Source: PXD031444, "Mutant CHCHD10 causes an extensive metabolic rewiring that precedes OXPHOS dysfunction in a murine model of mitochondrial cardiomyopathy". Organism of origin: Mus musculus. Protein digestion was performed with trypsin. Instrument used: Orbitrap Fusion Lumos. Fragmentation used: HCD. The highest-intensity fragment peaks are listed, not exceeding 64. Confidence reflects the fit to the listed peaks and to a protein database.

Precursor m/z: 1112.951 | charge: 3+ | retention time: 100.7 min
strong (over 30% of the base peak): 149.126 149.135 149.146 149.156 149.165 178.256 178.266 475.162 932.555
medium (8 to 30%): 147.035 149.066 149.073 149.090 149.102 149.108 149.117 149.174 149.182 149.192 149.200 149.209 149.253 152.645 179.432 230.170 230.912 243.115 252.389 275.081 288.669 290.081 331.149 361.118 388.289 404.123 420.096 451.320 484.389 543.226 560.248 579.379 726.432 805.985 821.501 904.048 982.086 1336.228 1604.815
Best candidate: GGC[Carbamidomethyl]EAIVDTGTSLLVGPVEEVK[TMTpro]ELQK[TMTpro] (good)
Chemical formula: C133[13C]14H248N32[15N]4O48S
Intensity explained: 28%
Bond coverage: 10 of 25
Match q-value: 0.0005
Order taken from the database: G1-C3, I6-L14, P17-V18, E19-K22, E23-L24
Ions assigned:
451.32 → y1
579.38 → y2
821.50 → y4
805.99 → y8^2
904.05 → y10^2
932.56 → y11^2
982.09 → y12^2
275.08 → b3
404.12 → b4
475.16 → b5
361.12 → internal C[Carbamidomethyl]EA